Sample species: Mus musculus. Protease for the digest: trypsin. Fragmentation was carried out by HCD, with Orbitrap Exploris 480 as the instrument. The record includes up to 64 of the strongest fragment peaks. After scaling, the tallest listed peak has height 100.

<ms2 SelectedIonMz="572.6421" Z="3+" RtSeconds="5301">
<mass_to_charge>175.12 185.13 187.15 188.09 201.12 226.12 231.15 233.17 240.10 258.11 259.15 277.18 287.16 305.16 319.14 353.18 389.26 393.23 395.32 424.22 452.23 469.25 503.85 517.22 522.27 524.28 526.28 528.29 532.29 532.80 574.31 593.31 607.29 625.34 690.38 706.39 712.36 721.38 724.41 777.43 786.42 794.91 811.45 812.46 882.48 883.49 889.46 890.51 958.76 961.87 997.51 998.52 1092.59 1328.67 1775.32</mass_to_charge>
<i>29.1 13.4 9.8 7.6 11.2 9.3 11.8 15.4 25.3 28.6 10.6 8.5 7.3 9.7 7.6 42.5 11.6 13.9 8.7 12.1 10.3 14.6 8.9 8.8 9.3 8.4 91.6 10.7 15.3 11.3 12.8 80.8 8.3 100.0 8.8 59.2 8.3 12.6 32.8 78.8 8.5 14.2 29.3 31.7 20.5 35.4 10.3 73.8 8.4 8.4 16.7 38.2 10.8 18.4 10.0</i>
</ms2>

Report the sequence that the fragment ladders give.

A neutral mass of 1714.904 Da follows from the precursor at m/z 572.6421 with charge 3+.

y series (read from the C-terminus; start 19.018, water plus a proton):
y1 175.12: +156.10 = R
y3 469.25: +294.13 = a gap consistent with F + F
y4 526.28: +57.03 = G
y5 625.34: +99.06 = V
y6 724.41: +99.07 = V
y7 811.45: +87.04 = S
y8 882.48: +71.03 = A
y9 997.51: +115.03 = D
Gap from the last y ion to MH+: 718.40 = unidentified residues

So far the sequence reads [gap 718.40]DASVVG[gap 294.13]R, with masses in place of the unread parts.

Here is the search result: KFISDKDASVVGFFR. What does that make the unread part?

The gap of 718.40 is KFISDK, calculated 718.401.
The gap of 294.13 is FF, calculated 294.137.
The whole peptide comes to 1714.904 Da, against 1714.904 measured.

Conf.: 0.99
What each peak is: 175.12: y1, 259.15: b2-NH3, 287.16: b5-H2O(2+), 305.16: y2-NH3, 389.26: b3, 452.23: y3-NH3, 469.25: y3, 526.28: y4, 625.34: y5, 712.36: y13-NH3(2+), 724.41: y6, 811.45: y7, 882.48: y8, 997.51: y9